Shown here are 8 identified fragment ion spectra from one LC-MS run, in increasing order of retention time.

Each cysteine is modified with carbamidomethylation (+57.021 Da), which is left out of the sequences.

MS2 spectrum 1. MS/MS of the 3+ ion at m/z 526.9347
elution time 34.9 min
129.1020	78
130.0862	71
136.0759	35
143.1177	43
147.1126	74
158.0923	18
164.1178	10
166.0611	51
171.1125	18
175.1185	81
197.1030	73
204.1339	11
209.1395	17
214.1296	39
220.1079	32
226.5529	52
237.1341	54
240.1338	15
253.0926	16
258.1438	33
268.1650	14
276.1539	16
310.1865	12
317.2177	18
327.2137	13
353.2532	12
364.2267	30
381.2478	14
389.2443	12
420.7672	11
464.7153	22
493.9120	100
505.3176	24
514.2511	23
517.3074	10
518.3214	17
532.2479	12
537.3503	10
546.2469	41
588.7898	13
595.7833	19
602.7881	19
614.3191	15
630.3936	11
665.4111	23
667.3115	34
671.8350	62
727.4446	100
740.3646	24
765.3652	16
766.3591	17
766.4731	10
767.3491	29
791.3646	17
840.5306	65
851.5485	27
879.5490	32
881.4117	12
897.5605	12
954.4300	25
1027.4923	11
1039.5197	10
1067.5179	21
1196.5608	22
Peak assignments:
129.1020 → y1-18
130.0862 → y1-17
136.0759 → imm(Y)
147.1126 → y1
209.1395 → a2
237.1341 → b2
258.1438 → y2-18
276.1539 → y2
493.9120 → y11^3+
514.2511 → b8^2+
595.7833 → b9^2+
614.3191 → y9^2+
671.8350 → y10^2+
740.3646 → y11^2+
1027.4923 → b8
Candidate: VHDNYRIEYLEK
Probability: 99%
Alternatives: none found
Taxon: Fervidobacterium pennivorans

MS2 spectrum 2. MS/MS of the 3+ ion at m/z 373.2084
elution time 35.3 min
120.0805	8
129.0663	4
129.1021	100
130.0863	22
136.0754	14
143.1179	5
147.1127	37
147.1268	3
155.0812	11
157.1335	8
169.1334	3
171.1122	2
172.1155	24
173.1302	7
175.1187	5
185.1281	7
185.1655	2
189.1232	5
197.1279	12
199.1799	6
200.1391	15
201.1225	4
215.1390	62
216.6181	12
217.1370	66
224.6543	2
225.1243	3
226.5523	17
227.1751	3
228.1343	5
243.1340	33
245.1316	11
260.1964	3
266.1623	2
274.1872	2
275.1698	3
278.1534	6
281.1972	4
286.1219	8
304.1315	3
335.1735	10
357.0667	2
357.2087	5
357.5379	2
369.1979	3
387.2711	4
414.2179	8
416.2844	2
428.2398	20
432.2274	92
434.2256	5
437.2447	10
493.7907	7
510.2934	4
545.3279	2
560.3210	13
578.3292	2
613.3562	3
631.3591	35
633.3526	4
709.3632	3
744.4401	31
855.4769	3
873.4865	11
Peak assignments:
129.1021 → y1-18
130.0863 → y1-17
147.1127 → y1
155.0812 → int PG
157.1335 → int IA-28
185.1281 → int IA
200.1391 → int AK
215.1390 → int LE-28
216.6181 → y4^2+
217.1370 → a2
225.1243 → int LE-18
243.1340 → int LE
245.1316 → b2
278.1534 → y2
286.1219 → int PGM
335.1735 → y3
414.2179 → y4-18
428.2398 → y8-18^2+
432.2274 → y4
437.2447 → y8^2+
493.7907 → y9^2+
560.3210 → y5
631.3591 → y6
744.4401 → y7
855.4769 → y8-18
873.4865 → y8
Candidate: MLEIAKPGMK
Probability: 99%
Alternatives: none found
Taxon: Fervidobacterium pennivorans

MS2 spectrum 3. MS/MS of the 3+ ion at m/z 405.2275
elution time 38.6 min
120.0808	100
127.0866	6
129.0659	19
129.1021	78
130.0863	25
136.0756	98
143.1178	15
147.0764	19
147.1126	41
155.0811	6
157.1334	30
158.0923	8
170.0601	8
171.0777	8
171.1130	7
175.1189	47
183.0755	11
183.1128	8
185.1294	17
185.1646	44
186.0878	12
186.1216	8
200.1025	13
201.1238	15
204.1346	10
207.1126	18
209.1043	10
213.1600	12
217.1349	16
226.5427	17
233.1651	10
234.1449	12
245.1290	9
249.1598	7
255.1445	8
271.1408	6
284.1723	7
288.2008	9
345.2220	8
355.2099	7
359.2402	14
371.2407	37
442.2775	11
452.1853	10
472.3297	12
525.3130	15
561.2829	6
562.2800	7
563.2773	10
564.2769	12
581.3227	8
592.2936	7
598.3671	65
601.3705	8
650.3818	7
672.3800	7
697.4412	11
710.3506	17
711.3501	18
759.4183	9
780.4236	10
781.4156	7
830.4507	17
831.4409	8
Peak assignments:
120.0808 → imm(F)
129.1021 → y1-18
130.0863 → y1-17
147.1126 → y1
183.0755 → b2-17
200.1025 → b2
271.1408 → b3
284.1723 → y2
355.2099 → y3
525.3130 → y5
672.3800 → y6
759.4183 → y7
830.4507 → y8
Candidate: AQAIASFGIAHK
Probability: 99%
Alternatives: none found
Taxon: Fervidobacterium pennivorans

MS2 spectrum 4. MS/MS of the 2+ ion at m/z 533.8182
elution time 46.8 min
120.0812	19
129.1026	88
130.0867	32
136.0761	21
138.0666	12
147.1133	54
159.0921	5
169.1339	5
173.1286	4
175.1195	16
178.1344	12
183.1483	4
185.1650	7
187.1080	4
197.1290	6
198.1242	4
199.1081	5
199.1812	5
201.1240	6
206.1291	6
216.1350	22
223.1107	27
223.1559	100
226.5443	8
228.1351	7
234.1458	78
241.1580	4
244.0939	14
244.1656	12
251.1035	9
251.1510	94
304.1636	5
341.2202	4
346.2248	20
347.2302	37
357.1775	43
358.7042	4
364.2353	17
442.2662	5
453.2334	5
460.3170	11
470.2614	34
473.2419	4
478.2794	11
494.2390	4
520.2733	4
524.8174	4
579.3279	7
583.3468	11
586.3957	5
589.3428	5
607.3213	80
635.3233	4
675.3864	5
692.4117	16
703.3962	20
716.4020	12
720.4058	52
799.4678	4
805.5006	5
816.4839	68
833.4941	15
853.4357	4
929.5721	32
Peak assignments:
129.1026 → y1-18
130.0867 → y1-17
147.1133 → y1
173.1286 → int LS-28
201.1240 → int LS
216.1350 → y2-18
223.1559 → a2
228.1351 → int IN
234.1458 → y2
244.0939 → int NE
251.1510 → b2
304.1636 → b5^2+
341.2202 → int LIN
346.2248 → b3-18
347.2302 → y3
357.1775 → int INE
364.2353 → b3
460.3170 → y4
470.2614 → int LINE
478.2794 → b4
524.8174 → prec-18^2+
579.3279 → a5
607.3213 → b5
692.4117 → a6
703.3962 → y6
720.4058 → b6
805.5006 → a7
816.4839 → y7
833.4941 → b7
929.5721 → y8
Candidate: HLINEILSK
Probability: 99%
Alternatives: none found
Taxon: Fervidobacterium pennivorans

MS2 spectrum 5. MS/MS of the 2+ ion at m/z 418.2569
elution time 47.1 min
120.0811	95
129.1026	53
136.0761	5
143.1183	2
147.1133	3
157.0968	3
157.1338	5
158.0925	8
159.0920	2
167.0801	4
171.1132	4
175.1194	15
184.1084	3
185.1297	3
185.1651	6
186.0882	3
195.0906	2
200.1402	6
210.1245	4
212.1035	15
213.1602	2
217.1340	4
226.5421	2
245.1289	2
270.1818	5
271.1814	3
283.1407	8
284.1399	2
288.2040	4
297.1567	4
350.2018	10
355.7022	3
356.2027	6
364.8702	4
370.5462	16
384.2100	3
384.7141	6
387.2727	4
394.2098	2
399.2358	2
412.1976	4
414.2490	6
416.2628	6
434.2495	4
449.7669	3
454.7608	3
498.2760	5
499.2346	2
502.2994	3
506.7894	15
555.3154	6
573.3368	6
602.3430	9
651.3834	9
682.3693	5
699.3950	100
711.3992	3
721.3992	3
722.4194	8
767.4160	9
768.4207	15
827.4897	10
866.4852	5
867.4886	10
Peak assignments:
136.0761 → imm(Y)
157.1338 → a2
158.0925 → y1-17
175.1194 → y1
185.1297 → b2
288.2040 → y2
651.3834 → y5
722.4194 → y6
Candidate: IASYLLR
Probability: 90%
Alternatives: none found
Taxon: Fervidobacterium pennivorans
Probable second peptide in the scan: IGVIVGHADIVR (3+), giving b2 171.1132, b3 270.1818, y3 387.2727, y4 502.2994, y5 573.3368, y7 767.4160, y8 866.4852

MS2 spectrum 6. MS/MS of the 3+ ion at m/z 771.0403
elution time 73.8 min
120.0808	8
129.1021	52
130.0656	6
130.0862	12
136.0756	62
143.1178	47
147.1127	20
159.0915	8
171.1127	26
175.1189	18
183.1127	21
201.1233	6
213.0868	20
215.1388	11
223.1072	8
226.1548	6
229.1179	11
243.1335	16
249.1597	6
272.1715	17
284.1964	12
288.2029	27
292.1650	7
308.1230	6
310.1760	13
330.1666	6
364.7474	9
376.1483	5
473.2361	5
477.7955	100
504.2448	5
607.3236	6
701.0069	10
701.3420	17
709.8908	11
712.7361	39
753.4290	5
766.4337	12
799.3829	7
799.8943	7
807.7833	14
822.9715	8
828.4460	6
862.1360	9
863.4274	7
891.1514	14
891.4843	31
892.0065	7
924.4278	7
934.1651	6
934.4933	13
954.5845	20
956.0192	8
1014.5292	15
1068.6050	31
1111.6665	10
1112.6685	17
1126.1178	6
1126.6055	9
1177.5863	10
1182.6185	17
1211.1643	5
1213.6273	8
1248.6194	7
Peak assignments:
129.1021 → y1-18
130.0862 → y1-17
136.0756 → imm(Y)
147.1127 → y1
159.0915 → imm(W)
183.1127 → a2
292.1650 → y2-18
310.1760 → y2
473.2361 → y3
701.0069 → y16^3+
701.3420 → y16^3+ isotope
799.3829 → y12^2+
828.4460 → y6
863.4274 → y13^2+
1014.5292 → y8
1177.5863 → y9
1248.6194 → y10
Candidate: [Gln->pyro-Glu]-QVPDYKYWAYGEKNIYYK
Probability: 99%
Alternatives: none found
Taxon: Fervidobacterium pennivorans

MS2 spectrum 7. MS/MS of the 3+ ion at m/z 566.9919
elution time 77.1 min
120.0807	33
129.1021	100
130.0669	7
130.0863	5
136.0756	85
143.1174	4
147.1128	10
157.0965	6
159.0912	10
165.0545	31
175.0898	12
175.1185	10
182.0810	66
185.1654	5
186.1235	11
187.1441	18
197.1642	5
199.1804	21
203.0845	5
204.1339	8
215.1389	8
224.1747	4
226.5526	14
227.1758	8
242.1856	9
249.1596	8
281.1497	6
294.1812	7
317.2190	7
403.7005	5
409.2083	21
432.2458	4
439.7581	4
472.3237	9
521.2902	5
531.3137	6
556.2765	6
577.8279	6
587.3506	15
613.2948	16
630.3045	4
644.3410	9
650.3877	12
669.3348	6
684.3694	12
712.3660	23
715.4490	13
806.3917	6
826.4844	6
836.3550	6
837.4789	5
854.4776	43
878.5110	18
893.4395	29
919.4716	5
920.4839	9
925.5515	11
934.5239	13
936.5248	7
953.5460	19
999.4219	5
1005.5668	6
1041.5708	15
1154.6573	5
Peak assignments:
129.1021 → y1-18
130.0863 → y1-17
147.1128 → y1
159.0912 → imm(W)
186.1235 → y2-18
199.1804 → a2
204.1339 → y2
227.1758 → b2
317.2190 → y3
432.2458 → y4
531.3137 → y5
644.3410 → y11^2+
Candidate: ILGKPM[Oxidation]INWVVDLGK
Probability: 90%
Alternatives: none found
Taxon: Fervidobacterium pennivorans

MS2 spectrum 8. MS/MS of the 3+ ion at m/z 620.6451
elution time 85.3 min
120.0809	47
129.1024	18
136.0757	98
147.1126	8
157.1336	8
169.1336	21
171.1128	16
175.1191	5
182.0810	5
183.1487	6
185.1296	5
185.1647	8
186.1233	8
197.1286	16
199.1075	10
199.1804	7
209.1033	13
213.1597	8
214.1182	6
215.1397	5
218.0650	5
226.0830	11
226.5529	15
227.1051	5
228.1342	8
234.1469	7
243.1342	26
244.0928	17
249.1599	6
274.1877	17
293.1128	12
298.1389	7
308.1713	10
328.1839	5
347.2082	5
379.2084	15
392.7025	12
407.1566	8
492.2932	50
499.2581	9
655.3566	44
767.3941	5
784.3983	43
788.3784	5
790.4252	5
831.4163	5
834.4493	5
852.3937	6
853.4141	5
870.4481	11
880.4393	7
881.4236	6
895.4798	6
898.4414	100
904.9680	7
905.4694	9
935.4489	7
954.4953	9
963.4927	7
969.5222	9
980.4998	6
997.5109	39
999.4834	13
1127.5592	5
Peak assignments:
120.0809 → imm(F)
129.1024 → y1-18
147.1126 → y1
171.1128 → a2
199.1075 → b2
234.1469 → y2
788.3784 → y7-64
831.4163 → y14^2+
852.3937 → y7
935.4489 → y8-64
Candidate: TPEALVLHFIENM[Oxidation]DSK
Probability: 90%
Alternatives: none found
Taxon: Fervidobacterium pennivorans

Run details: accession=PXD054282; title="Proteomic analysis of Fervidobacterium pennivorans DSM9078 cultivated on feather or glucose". Source organism: Fervidobacterium pennivorans DSM 9078. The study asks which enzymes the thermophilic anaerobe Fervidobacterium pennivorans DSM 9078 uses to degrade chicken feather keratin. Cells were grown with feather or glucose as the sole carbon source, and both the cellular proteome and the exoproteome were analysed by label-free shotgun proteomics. Sample conditions: strain: DSM 9078; genome: CP003260. Digestion was done with trypsin. Instrument of acquisition: Orbitrap Exploris 480.